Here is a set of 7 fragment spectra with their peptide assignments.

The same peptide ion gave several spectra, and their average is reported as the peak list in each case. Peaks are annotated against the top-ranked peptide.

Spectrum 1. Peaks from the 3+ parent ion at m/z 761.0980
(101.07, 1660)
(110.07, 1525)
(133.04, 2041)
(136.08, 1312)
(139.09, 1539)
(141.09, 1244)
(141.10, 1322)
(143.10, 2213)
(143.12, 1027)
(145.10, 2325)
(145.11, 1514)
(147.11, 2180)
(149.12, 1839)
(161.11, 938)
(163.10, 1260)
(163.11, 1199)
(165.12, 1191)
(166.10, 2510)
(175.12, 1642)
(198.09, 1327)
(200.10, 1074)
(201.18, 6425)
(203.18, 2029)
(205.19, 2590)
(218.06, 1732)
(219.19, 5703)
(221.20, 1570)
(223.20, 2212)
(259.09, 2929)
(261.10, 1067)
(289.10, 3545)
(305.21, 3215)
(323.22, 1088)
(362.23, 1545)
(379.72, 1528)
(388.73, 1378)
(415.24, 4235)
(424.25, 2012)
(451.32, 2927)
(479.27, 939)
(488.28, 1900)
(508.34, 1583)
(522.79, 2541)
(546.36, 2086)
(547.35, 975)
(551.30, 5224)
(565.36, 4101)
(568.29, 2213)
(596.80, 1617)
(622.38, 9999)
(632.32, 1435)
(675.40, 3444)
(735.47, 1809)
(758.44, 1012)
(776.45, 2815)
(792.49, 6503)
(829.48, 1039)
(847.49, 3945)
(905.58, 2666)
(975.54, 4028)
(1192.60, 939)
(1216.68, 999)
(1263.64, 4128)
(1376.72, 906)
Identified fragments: 451.32 [y1 +K(+304.21)] | 508.34 [y2 +G] | 565.36 [y3 +G] | 622.38 [y4 +G] | 735.47 [y5 +I] | 792.49 [y6 +G] | 905.58 [y7 +L] | 362.23 [b1 +(+304.21)-G] | 546.36 [b3 +IA] | 675.40 [b4 +E] | 776.45 [b5 +T] | 847.49 [b6 +A] | 975.54 [b7 +Q] | 1192.60 [b9 +C(+57.02)G] | 1263.64 [b10 +A] | 1376.72 [b11 +I] | 547.35 [y3-H2O] | 758.44 [b5-H2O] | 829.48 [b6-H2O] | 289.10 [int(C(+57.02)GA)] | 101.07 [Q immonium] | 133.04 [C(cam) immonium] | 305.21 [tag ion]
Best match: (+304.21)-GIAETAQC(+57.02)GAILGIGGGK(+304.21)
P(correct): 0.99
Molecular formula: C84[13C]14H169N27[15N]2O30S

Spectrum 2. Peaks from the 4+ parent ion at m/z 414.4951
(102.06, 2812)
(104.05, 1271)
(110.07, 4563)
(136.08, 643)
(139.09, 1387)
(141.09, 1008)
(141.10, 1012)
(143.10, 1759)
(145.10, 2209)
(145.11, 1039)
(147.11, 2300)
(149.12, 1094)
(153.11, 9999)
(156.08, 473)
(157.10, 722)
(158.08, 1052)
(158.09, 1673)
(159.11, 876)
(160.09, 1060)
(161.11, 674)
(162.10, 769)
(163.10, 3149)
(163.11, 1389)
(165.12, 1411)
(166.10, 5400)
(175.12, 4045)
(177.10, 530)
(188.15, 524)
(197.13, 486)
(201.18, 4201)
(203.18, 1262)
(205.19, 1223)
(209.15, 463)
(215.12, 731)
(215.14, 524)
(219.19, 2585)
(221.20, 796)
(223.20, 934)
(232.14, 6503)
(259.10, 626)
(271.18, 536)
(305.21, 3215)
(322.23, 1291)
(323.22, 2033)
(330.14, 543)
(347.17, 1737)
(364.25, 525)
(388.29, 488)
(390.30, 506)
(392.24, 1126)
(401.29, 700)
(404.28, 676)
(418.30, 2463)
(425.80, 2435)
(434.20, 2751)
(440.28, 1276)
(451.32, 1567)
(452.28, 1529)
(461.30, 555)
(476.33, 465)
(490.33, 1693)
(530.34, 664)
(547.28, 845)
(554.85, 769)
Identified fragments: 175.12 [y1 +R] | 232.14 [y2 +G] | 347.17 [y3 +N(+0.98)] | 434.20 [y4 +S] | 547.28 [y5 +L] | 418.30 [b1 +(+304.21)-I] | 425.80 [b2^2+ +K(+304.21)] | 490.33 [b3^2+ +E] | 554.85 [b4^2+ +E] | 158.09 [y1-NH3] | 215.12 [y2-NH3] | 330.14 [y3-NH3] | 390.30 [a1] | 102.06 [E immonium] | 305.21 [tag ion]
Best match: (+304.21)-IK(+304.21)EELSN(+0.98)GR
P(correct): 0.99
Molecular formula: C57[13C]14H123N19[15N]2O23

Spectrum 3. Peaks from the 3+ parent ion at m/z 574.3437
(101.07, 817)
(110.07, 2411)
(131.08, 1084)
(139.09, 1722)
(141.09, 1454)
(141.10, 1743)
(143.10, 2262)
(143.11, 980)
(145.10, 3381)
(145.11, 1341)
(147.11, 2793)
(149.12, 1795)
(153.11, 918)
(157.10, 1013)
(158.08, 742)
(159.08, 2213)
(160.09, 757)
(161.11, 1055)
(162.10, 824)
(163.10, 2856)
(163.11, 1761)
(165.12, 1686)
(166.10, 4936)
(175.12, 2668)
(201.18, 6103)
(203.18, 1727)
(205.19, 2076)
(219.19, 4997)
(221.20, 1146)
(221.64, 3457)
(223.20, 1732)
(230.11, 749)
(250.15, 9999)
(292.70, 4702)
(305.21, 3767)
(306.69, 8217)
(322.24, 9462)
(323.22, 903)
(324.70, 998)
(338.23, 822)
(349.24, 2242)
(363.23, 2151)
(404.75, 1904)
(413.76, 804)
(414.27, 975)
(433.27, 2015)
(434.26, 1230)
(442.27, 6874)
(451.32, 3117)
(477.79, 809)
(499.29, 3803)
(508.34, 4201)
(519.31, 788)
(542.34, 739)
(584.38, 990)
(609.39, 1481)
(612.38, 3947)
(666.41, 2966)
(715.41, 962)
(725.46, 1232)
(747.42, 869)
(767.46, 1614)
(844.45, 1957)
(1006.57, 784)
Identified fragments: 451.32 [y1 +K(+304.21)] | 508.34 [y2 +G] | 609.39 [y3 +T] | 666.41 [y4 +G] | 767.46 [y5 +T] | 442.27 [b1 +(+304.21)-H] | 221.64 [b1^2+] | 499.29 [b2 +G] | 250.15 [b2^2+] | 612.38 [b3 +L] | 306.69 [b3^2+] | 725.46 [b4 +I] | 363.23 [b4^2+] | 413.76 [b5^2+ +T] | 477.79 [b7^2+ +GA] | 324.70 [y4-H2O^2+] | 404.75 [b5-H2O^2+] | 433.27 [b6-H2O^2+] | 519.31 [b8-H2O^2+] | 414.27 [a1] | 584.38 [a3] | 131.08 [int(TG-CO)] | 159.08 [int(TG)] | 230.11 [int(TGA)] | 110.07 [H immonium] | 305.21 [tag ion]
Best match: (+304.21)-HGLITGATGTGK(+304.21)
P(correct): 0.99
Molecular formula: C61[13C]14H129N21[15N]2O22

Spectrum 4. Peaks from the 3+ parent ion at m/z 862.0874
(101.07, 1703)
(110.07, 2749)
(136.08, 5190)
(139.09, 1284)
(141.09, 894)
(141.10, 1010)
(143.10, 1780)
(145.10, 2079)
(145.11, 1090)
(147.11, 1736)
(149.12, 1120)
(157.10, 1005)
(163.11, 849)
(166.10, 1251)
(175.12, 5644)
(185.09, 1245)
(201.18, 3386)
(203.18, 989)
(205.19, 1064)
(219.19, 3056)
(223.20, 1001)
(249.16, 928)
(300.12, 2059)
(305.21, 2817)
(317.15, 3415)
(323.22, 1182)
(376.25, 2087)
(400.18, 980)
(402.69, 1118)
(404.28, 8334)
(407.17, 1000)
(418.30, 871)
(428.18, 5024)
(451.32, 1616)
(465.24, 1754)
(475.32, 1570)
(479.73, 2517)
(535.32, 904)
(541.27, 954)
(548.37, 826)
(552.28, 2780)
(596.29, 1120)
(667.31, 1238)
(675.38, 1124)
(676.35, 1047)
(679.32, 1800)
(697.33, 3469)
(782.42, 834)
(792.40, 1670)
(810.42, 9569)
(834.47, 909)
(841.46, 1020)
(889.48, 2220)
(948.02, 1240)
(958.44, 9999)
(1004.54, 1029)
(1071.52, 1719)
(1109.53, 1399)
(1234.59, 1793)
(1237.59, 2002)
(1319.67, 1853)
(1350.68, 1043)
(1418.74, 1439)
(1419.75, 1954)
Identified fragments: 175.12 [y1 +R] | 552.28 [y4 +YVD] | 667.31 [y5 +D] | 402.69 [y6^2+ +H] | 958.44 [y8 +PG] | 479.73 [y8^2+] | 1071.52 [y9 +L] | 1234.59 [y10 +Y] | 465.24 [b1 +(+304.21)-C(+57.02)] | 596.29 [b2 +M] | 697.33 [b3 +T] | 810.42 [b4 +I] | 1109.53 [b7 +PSD] | 1237.59 [b8 +Q] | 1350.68 [b9 +L] | 679.32 [b3-H2O] | 792.40 [b4-H2O] | 782.42 [a4] | 157.10 [int(PS-CO)] | 185.09 [int(PS)] | 300.12 [int(PSD)] | 407.17 [int(PGHD)] | 428.18 [int(PSDQ)] | 541.27 [int(PSDQL)] | 101.07 [Q immonium] | 110.07 [H immonium] | 136.08 [Y immonium] | 305.21 [tag ion]
Best match: (+304.21)-C(+57.02)MTIPSDQLYLPGHDYVDR
P(correct): 0.99
Molecular formula: C106[13C]7H174N29[15N]O35S2

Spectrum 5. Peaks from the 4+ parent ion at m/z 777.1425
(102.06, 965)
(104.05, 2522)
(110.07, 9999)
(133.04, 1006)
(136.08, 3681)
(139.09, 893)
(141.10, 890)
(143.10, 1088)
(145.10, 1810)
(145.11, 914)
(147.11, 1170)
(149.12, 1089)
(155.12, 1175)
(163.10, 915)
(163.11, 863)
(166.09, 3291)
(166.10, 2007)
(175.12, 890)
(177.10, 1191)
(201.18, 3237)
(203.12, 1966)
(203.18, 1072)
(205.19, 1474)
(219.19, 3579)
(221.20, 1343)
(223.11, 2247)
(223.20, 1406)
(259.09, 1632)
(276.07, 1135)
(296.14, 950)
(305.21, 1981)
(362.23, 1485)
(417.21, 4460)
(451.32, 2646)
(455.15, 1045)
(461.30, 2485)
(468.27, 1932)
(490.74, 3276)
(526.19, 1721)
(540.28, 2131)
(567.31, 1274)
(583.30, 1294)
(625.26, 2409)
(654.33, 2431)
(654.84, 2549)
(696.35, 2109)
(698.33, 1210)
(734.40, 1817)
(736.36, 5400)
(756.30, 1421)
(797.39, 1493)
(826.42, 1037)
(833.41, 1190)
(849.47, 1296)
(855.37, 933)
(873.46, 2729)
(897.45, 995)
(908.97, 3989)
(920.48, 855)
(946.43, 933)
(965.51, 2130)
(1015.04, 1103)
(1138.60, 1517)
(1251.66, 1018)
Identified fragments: 166.09 [y1 +F] | 223.11 [y2 +G] | 946.43 [y9] | 362.23 [b1 +(+304.21)-G] | 461.30 [b2 +V] | 736.36 [b4 +C(+57.02)D] | 849.47 [b5 +L] | 920.48 [b6 +A] | 734.40 [b8^2+ +DK(+304.21)] | 873.46 [b10^2+ +YD] | 908.97 [b11^2+ +A] | 965.51 [b12^2+ +L] | 1015.04 [b13^2+ +V] | 296.14 [int(SHA)] | 455.15 [int(DDSH)] | 826.42 [int(DK(+304.21)YD)] | 104.05 [M immonium] | 110.07 [H immonium] | 133.04 [C(cam) immonium] | 136.08 [Y immonium] | 305.21 [tag ion]
Best match: (+304.21)-GVC(+57.02)DLADK(+304.21)YDALVMVDDSHAVGF
P(correct): 0.99
Molecular formula: C122[13C]14H213N33[15N]2O43S2

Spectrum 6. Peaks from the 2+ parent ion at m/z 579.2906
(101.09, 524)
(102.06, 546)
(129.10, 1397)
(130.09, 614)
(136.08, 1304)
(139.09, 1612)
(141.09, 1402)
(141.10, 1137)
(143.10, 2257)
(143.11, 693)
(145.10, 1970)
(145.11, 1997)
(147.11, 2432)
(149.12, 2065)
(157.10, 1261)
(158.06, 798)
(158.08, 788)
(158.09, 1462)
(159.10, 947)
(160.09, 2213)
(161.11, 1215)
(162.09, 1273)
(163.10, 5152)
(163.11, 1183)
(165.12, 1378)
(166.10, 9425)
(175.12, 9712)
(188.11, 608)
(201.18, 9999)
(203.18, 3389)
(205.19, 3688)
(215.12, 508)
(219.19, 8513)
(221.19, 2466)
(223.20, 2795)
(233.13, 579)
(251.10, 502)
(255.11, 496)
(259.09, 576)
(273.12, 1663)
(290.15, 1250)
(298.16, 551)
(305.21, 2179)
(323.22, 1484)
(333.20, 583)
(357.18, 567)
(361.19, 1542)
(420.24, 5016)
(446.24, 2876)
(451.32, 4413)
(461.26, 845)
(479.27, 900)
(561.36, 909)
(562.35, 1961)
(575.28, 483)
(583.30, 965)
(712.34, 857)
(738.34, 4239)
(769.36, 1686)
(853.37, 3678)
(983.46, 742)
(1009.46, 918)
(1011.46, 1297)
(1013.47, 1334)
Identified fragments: 175.12 [y1 +R] | 290.15 [y2 +D] | 446.24 [y4 +GV] | 575.28 [y5 +E] | 738.34 [y6 +Y] | 420.24 [b1 +(+304.21)-D] | 583.30 [b2 +Y] | 712.34 [b3 +E] | 769.36 [b4 +G] | 983.46 [b6 +VD] | 158.09 [y1-NH3] | 273.12 [y2-NH3] | 102.06 [E immonium] | 136.08 [Y immonium] | 305.21 [tag ion]
Best match: (+304.21)-DYEGVDR
P(correct): 0.99
Molecular formula: C42[13C]7H76N13[15N]O18

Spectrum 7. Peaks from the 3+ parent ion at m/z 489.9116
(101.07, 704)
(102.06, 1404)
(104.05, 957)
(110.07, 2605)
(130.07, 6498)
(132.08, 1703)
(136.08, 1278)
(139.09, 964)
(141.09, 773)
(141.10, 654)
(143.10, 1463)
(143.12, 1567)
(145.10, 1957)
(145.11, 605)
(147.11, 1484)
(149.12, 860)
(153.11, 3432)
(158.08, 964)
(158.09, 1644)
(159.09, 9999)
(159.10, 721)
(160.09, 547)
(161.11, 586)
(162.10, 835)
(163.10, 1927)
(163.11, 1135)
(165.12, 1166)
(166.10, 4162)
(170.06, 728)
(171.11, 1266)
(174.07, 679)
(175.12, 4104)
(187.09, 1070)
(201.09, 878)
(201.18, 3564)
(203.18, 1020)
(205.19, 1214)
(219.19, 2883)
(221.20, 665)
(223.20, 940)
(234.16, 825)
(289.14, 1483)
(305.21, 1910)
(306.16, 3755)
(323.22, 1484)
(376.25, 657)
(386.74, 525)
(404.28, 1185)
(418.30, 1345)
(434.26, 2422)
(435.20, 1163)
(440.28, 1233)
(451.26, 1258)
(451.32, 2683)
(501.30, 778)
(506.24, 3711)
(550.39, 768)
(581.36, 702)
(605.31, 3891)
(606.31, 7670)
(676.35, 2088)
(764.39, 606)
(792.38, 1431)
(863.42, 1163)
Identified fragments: 175.12 [y1 +R] | 306.16 [y2 +M] | 435.20 [y3 +E] | 506.24 [y4 +A] | 605.31 [y5 +V] | 676.35 [y6 +A] | 434.26 [b1 +(+304.21)-E] | 606.31 [b3 +GD] | 792.38 [b4 +W] | 863.42 [b5 +A] | 158.09 [y1-NH3] | 289.14 [y2-NH3] | 764.39 [a4] | 102.06 [E immonium] | 104.05 [M immonium] | 159.09 [W immonium] | 305.21 [tag ion]
Best match: (+304.21)-EGDWAVAEMR
P(correct): 0.99
Molecular formula: C56[13C]7H98N17[15N]O20S

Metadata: Biological source: Escherichia coli. These are HCD spectra.